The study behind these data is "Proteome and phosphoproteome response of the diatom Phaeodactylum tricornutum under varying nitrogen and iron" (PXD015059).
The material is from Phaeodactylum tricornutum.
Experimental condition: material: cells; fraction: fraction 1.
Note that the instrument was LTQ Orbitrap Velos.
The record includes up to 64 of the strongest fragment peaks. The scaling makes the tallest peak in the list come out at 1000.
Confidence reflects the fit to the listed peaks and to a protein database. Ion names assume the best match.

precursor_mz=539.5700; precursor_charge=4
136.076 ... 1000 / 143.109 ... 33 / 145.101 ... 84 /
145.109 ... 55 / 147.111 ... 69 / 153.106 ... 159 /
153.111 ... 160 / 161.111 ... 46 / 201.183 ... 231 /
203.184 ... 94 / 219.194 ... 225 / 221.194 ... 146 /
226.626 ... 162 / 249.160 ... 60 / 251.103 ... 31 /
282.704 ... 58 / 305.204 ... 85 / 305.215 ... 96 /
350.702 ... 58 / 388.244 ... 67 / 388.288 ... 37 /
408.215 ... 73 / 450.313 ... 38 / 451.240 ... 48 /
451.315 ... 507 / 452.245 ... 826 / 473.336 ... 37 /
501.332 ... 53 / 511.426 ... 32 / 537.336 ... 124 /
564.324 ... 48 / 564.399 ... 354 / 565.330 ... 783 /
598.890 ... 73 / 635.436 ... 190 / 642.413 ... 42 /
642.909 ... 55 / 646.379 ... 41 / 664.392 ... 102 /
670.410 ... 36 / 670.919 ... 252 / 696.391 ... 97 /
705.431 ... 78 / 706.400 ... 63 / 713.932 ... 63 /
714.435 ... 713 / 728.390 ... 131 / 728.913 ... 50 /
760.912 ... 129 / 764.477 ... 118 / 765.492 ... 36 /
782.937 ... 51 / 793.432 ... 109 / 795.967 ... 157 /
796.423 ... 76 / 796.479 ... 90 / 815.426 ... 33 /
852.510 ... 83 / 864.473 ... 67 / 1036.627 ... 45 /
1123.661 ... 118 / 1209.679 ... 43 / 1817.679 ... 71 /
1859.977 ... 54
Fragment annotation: 136.076: immonium Y | 251.103: int YS | 282.704: y2(2+) | 305.215: intact tag | 451.315: y1 | 452.245: b1 | 501.332: b2-64 | 537.336: a2 | 564.399: y2 | 565.330: b2 | 598.890: y5(2+) | 635.436: y3 | 642.413: y6(2+) | 642.909: y6(2+)+i | 664.392: b3-64 | 670.919: y7(2+) | 696.391: b7(2+) | 705.431: y8-18(2+) | 706.400: int GSK[+304.2054]E | 714.435: y8(2+) | 728.390: b3 | 760.912: b8(2+) | 764.477: y4 | 765.492: y4+i | 795.967: y9(2+) | 796.423: b9(2+) | 796.479: y9(2+)+i | 815.426: b4 | 852.510: y10(2+)
Peptide: [+304.2054]-M[+15.9949]LYSGSK[+304.2054]EALK[+304.2054]
Probability: 0.99
Lower-ranked matches: none
PTMs: an iTRAQ 8-plex tag on the N-terminus, oxidation on M1, an iTRAQ 8-plex tag on K7 and an iTRAQ 8-plex tag on K11; Formula: C75[13C]21H163N22[15N]3O27S; Error: +1.0 ppm; Matched intensity: 69%; Cleavages seen: 10 of 10; Precursor neutral mass: 2154.251 Da